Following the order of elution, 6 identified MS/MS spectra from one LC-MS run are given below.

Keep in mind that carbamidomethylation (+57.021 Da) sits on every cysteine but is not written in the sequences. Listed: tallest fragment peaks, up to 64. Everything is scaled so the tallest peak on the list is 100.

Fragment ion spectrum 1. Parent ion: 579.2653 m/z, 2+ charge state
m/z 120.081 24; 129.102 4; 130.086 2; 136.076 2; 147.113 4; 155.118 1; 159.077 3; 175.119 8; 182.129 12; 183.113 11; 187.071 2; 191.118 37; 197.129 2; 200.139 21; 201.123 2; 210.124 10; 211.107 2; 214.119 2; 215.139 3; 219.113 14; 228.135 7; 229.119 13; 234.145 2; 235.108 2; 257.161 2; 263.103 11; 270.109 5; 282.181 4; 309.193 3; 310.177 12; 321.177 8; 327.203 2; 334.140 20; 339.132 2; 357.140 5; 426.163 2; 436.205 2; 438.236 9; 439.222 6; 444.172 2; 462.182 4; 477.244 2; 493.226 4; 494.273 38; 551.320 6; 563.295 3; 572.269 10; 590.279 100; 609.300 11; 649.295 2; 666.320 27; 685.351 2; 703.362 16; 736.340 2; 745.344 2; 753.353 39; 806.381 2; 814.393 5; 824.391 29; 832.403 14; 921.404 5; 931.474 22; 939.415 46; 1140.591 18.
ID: AFDGSNYEVR 90%
PTMs: none; Elemental formula: C50H72N14O18; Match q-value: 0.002; Observed mass: 1156.516 Da
Annotation:
m/z 120.081 24 imm F; 129.102 4 ?; 130.086 2 ?; 136.076 2 imm Y; 147.113 4 ?; 155.118 1 ?; 159.077 3 ?; 175.119 8 y1; 182.129 12 ?; 183.113 11 ?; 187.071 2 ?; 191.118 37 a2; 197.129 2 ?; 200.139 21 ?; 201.123 2 ?; 210.124 10 ?; 211.107 2 ?; 214.119 2 ?; 215.139 3 ?; 219.113 14 b2; 228.135 7 ?; 229.119 13 ?; 234.145 2 ?; 235.108 2 ?; 257.161 2 y2-NH3; 263.103 11 ?; 270.109 5 ?; 282.181 4 ?; 309.193 3 ?; 310.177 12 ?; 321.177 8 ?; 327.203 2 ?; 334.140 20 b3; 339.132 2 ?; 357.140 5 ?; 426.163 2 ?; 436.205 2 ?; 438.236 9 ?; 439.222 6 ?; 444.172 2 ?; 462.182 4 ?; 477.244 2 ?; 493.226 4 ?; 494.273 38 ?; 551.320 6 ?; 563.295 3 ?; 572.269 10 ?; 590.279 100 ?; 609.300 11 ?; 649.295 2 ?; 666.320 27 ?; 685.351 2 ?; 703.362 16 ?; 736.340 2 ?; 745.344 2 ?; 753.353 39 ?; 806.381 2 y7-H2O; 814.393 5 ?; 824.391 29 y7; 832.403 14 ?; 921.404 5 y8-H2O; 931.474 22 ?; 939.415 46 y8; 1140.591 18 ?.
Apparently also in the isolation window: QVVEIPGDSSK, charge 2, m/z 579.80; its peaks: 147.113 is y1; 228.135 is b2; 234.145 is y2; 321.177 is y3; 327.203 is b3; 436.205 is y4; 493.226 is y5; 590.279 is y6; 703.362 is y7; 832.403 is y8; 931.474 is y9

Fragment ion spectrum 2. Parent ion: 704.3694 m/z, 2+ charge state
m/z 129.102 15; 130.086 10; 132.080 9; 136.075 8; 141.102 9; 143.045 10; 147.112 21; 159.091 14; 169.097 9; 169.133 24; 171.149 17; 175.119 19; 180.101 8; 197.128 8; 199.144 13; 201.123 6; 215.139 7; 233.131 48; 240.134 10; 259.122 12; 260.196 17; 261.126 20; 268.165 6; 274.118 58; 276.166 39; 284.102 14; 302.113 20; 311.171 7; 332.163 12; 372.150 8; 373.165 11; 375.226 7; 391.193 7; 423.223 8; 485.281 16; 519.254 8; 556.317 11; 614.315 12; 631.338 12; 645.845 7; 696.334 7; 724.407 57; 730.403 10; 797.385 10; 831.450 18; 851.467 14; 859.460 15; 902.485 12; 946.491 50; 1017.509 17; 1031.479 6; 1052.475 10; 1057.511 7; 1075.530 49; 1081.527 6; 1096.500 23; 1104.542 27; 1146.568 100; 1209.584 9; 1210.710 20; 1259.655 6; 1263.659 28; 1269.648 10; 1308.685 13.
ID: VVIGNQTCIFEK 90%
PTMs: only the fixed ones; Elemental formula: C62H102N16O19S; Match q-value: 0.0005; Observed mass: 1406.724 Da
Annotation:
m/z 129.102 15 y1-H2O; 130.086 10 y1-NH3; 132.080 9 ?; 136.075 8 ?; 141.102 9 ?; 143.045 10 ?; 147.112 21 y1; 159.091 14 ?; 169.097 9 ?; 169.133 24 ?; 171.149 17 a2; 175.119 19 ?; 180.101 8 ?; 197.128 8 ?; 199.144 13 b2; 201.123 6 ?; 215.139 7 ?; 233.131 48 ?; 240.134 10 ?; 259.122 12 ?; 260.196 17 ?; 261.126 20 ?; 268.165 6 ?; 274.118 58 ?; 276.166 39 ?; 284.102 14 ?; 302.113 20 ?; 311.171 7 ?; 332.163 12 ?; 372.150 8 ?; 373.165 11 ?; 375.226 7 ?; 391.193 7 ?; 423.223 8 y3; 485.281 16 ?; 519.254 8 ?; 556.317 11 ?; 614.315 12 ?; 631.338 12 ?; 645.845 7 ?; 696.334 7 y5; 724.407 57 ?; 730.403 10 ?; 797.385 10 y6; 831.450 18 ?; 851.467 14 ?; 859.460 15 ?; 902.485 12 ?; 946.491 50 ?; 1017.509 17 ?; 1031.479 6 ?; 1052.475 10 ?; 1057.511 7 ?; 1075.530 49 ?; 1081.527 6 ?; 1096.500 23 y9; 1104.542 27 ?; 1146.568 100 ?; 1209.584 9 y10; 1210.710 20 ?; 1259.655 6 ?; 1263.659 28 ?; 1269.648 10 ?; 1308.685 13 ?.
Apparently also in the isolation window: M(+15.99)IAESNLLQDTR, charge 2, m/z 703.85; its peaks: 175.119 is y1; 261.126 is b2; 276.166 is y2; 332.163 is b3; 391.193 is y3; 519.254 is y4; 859.460 is y7; 946.491 is y8; 1075.530 is y9; 1146.568 is y10; 1259.655 is y11

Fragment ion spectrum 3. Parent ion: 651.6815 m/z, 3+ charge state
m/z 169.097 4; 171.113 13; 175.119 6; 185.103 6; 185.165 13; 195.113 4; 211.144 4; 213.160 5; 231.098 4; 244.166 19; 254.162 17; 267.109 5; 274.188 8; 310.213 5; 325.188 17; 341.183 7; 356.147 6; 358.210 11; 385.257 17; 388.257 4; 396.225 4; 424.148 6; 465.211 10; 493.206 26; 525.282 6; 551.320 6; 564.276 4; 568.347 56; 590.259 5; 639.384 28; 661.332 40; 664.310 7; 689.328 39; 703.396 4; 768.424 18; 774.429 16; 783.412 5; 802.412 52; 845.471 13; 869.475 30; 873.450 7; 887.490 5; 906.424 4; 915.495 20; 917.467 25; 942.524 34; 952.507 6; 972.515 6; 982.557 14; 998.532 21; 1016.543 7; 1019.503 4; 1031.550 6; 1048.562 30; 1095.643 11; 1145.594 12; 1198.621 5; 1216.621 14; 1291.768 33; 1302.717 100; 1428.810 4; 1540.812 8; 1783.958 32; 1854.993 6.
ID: VIGEAANGPTTPAADSILQK 90%
PTMs: none; Elemental formula: C84H141N23O30; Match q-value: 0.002; Observed mass: 1952.023 Da
Annotation:
m/z 169.097 4 ?; 171.113 13 ?; 175.119 6 ?; 185.103 6 ?; 185.165 13 a2; 195.113 4 ?; 211.144 4 ?; 213.160 5 b2; 231.098 4 ?; 244.166 19 ?; 254.162 17 ?; 267.109 5 ?; 274.188 8 ?; 310.213 5 ?; 325.188 17 ?; 341.183 7 ?; 356.147 6 ?; 358.210 11 ?; 385.257 17 ?; 388.257 4 y3; 396.225 4 ?; 424.148 6 ?; 465.211 10 ?; 493.206 26 ?; 525.282 6 ?; 551.320 6 ?; 564.276 4 ?; 568.347 56 ?; 590.259 5 ?; 639.384 28 ?; 661.332 40 ?; 664.310 7 ?; 689.328 39 ?; 703.396 4 y6; 768.424 18 ?; 774.429 16 y7; 783.412 5 ?; 802.412 52 ?; 845.471 13 y8; 869.475 30 ?; 873.450 7 ?; 887.490 5 ?; 906.424 4 ?; 915.495 20 ?; 917.467 25 ?; 942.524 34 y9; 952.507 6 ?; 972.515 6 ?; 982.557 14 ?; 998.532 21 ?; 1016.543 7 ?; 1019.503 4 ?; 1031.550 6 ?; 1048.562 30 ?; 1095.643 11 ?; 1145.594 12 ?; 1198.621 5 ?; 1216.621 14 ?; 1291.768 33 ?; 1302.717 100 ?; 1428.810 4 ?; 1540.812 8 ?; 1783.958 32 ?; 1854.993 6 ?.
Apparently also in the isolation window: VAPEEHPVLLTEAPLNPK, charge 3, m/z 652.03; its peaks: 171.113 is b2; 244.166 is y2; 358.210 is y3; 568.347 is y5; 639.384 is y6; 768.424 is y7; 869.475 is y8; 972.515 is b9; 982.557 is y9; 1095.643 is y10; 1291.768 is y12; 1428.810 is y13; 1783.958 is y16; 1854.993 is y17

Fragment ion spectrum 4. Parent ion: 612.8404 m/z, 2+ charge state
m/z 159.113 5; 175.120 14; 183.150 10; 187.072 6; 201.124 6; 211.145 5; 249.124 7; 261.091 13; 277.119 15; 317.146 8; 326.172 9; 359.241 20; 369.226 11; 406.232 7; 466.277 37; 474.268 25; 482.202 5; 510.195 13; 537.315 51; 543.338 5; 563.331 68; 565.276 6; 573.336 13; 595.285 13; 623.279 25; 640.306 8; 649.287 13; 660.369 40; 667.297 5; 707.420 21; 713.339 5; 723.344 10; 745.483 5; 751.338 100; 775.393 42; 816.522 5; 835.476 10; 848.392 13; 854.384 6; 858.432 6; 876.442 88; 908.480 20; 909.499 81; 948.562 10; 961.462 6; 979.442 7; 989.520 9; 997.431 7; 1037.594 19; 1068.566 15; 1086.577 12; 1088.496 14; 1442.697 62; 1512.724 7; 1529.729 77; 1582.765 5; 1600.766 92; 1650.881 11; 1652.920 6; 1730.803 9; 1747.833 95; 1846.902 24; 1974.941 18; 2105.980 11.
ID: FELQGIPPAPR 90%
PTMs: none; Elemental formula: C57H89N15O15; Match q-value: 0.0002; Observed mass: 1223.666 Da
Annotation:
m/z 159.113 5 ?; 175.120 14 y1; 183.150 10 ?; 187.072 6 ?; 201.124 6 ?; 211.145 5 ?; 249.124 7 a2; 261.091 13 ?; 277.119 15 b2; 317.146 8 ?; 326.172 9 ?; 359.241 20 ?; 369.226 11 ?; 406.232 7 ?; 466.277 37 y9-NH3++; 474.268 25 ?; 482.202 5 ?; 510.195 13 ?; 537.315 51 y5; 543.338 5 ?; 563.331 68 ?; 565.276 6 ?; 573.336 13 ?; 595.285 13 ?; 623.279 25 ?; 640.306 8 ?; 649.287 13 ?; 660.369 40 ?; 667.297 5 ?; 707.420 21 y7; 713.339 5 ?; 723.344 10 ?; 745.483 5 ?; 751.338 100 ?; 775.393 42 ?; 816.522 5 ?; 835.476 10 y8; 848.392 13 ?; 854.384 6 ?; 858.432 6 ?; 876.442 88 ?; 908.480 20 ?; 909.499 81 ?; 948.562 10 y9; 961.462 6 ?; 979.442 7 ?; 989.520 9 ?; 997.431 7 ?; 1037.594 19 ?; 1068.566 15 ?; 1086.577 12 ?; 1088.496 14 ?; 1442.697 62 ?; 1512.724 7 ?; 1529.729 77 ?; 1582.765 5 ?; 1600.766 92 ?; 1650.881 11 ?; 1652.920 6 ?; 1730.803 9 ?; 1747.833 95 ?; 1846.902 24 ?; 1974.941 18 ?; 2105.980 11 ?.
Apparently also in the isolation window: DAADHLQPLTDSVDAIR, charge 3, m/z 612.97; its peaks: 187.072 is b2; 359.241 is y3; 474.268 is y4; 510.195 is b5; 573.336 is y5; 623.279 is b6; 660.369 is y6; 751.338 is b7; 775.393 is y7; 848.392 is b8; 876.442 is y8; 1086.577 is y10

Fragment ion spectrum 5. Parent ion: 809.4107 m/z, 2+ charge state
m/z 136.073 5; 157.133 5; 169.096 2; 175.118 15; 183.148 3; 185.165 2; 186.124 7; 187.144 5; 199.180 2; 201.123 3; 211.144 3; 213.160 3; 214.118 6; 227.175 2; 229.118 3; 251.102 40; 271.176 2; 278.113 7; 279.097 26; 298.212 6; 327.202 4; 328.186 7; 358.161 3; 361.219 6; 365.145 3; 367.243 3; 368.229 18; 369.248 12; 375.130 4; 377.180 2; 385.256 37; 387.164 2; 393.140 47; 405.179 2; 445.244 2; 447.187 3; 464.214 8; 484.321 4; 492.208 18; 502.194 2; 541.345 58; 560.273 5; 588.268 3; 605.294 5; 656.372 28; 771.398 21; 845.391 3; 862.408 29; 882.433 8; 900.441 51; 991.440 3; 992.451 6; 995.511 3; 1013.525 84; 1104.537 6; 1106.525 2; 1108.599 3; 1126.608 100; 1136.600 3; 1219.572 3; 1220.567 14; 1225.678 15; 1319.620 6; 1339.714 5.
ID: DYNVLLEDDGVPLR 99%
PTMs: none; Elemental formula: C71H112N18O25; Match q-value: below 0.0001; Observed mass: 1616.807 Da
Annotation:
m/z 136.073 5 ?; 157.133 5 ?; 169.096 2 ?; 175.118 15 y1; 183.148 3 internal PL-CO; 185.165 2 internal VL-CO; 186.124 7 internal NV-CO; 187.144 5 ?; 199.180 2 internal LL-CO; 201.123 3 ?; 211.144 3 internal PL; 213.160 3 internal VL; 214.118 6 internal NV; 227.175 2 internal LL; 229.118 3 ?; 251.102 40 a2; 271.176 2 y2-NH3; 278.113 7 internal YN; 279.097 26 b2; 298.212 6 ?; 327.202 4 internal NVL; 328.186 7 ?; 358.161 3 internal LED; 361.219 6 ?; 365.145 3 a3; 367.243 3 y3-H2O; 368.229 18 y3-NH3; 369.248 12 ?; 375.130 4 b3-H2O; 377.180 2 internal YNV; 385.256 37 y3; 387.164 2 ?; 393.140 47 b3; 405.179 2 ?; 445.244 2 ?; 447.187 3 ?; 464.214 8 a4; 484.321 4 y4; 492.208 18 b4; 502.194 2 ?; 541.345 58 y5; 560.273 5 ?; 588.268 3 b5-NH3; 605.294 5 b5; 656.372 28 y6; 771.398 21 y7; 845.391 3 ?; 862.408 29 ?; 882.433 8 y8-H2O; 900.441 51 y8; 991.440 3 ?; 992.451 6 ?; 995.511 3 y9-H2O; 1013.525 84 y9; 1104.537 6 ?; 1106.525 2 ?; 1108.599 3 y10-H2O; 1126.608 100 y10; 1136.600 3 ?; 1219.572 3 ?; 1220.567 14 ?; 1225.678 15 y11; 1319.620 6 ?; 1339.714 5 y12.

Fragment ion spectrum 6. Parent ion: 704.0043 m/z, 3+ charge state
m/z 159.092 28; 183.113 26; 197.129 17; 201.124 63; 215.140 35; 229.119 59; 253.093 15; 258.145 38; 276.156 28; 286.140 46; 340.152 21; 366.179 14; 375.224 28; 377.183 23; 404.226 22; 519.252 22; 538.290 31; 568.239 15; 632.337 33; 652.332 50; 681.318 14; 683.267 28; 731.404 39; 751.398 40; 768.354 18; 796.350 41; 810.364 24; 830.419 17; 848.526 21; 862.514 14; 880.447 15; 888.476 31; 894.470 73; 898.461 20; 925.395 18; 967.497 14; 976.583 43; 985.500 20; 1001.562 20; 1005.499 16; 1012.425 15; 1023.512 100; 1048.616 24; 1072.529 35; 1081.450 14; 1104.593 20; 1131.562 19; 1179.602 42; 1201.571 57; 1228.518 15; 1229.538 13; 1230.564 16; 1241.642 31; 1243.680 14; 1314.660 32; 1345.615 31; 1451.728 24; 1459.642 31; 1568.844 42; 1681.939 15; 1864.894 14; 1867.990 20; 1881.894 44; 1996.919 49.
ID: LDDSLDHLESSFVNYVEK 99%
PTMs: none; Elemental formula: C93H140N22O34; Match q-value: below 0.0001; Observed mass: 2108.991 Da
Annotation:
m/z 159.092 28 ?; 183.113 26 ?; 197.129 17 ?; 201.124 63 a2; 215.140 35 ?; 229.119 59 b2; 253.093 15 ?; 258.145 38 y2-H2O; 276.156 28 y2; 286.140 46 ?; 340.152 21 ?; 366.179 14 internal LDH; 375.224 28 y3; 377.183 23 internal VNY; 404.226 22 ?; 519.252 22 ?; 538.290 31 y4; 568.239 15 ?; 632.337 33 ?; 652.332 50 y5; 681.318 14 ?; 683.267 28 ?; 731.404 39 ?; 751.398 40 y6; 768.354 18 a7; 796.350 41 b7; 810.364 24 ?; 830.419 17 ?; 848.526 21 ?; 862.514 14 ?; 880.447 15 ?; 888.476 31 ?; 894.470 73 ?; 898.461 20 y7; 925.395 18 ?; 967.497 14 y8-H2O; 976.583 43 ?; 985.500 20 y8; 1001.562 20 ?; 1005.499 16 ?; 1012.425 15 ?; 1023.512 100 ?; 1048.616 24 ?; 1072.529 35 y9; 1081.450 14 ?; 1104.593 20 ?; 1131.562 19 ?; 1179.602 42 ?; 1201.571 57 y10; 1228.518 15 ?; 1229.538 13 ?; 1230.564 16 ?; 1241.642 31 ?; 1243.680 14 ?; 1314.660 32 y11; 1345.615 31 ?; 1451.728 24 y12; 1459.642 31 ?; 1568.844 42 ?; 1681.939 15 ?; 1864.894 14 ?; 1867.990 20 ?; 1881.894 44 y16; 1996.919 49 y17.

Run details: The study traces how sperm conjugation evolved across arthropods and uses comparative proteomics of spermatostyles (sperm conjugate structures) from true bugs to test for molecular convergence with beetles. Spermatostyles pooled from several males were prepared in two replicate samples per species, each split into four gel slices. Recorded for this sample: organism: Cuerna striata; material: spermatostyles (pooled from several males); extract: SDS-PAGE gel slice, in-gel tryptic digest; fraction: gel slice 2. Digest: trypsin. For these measurements the instrument was Orbitrap Fusion Lumos.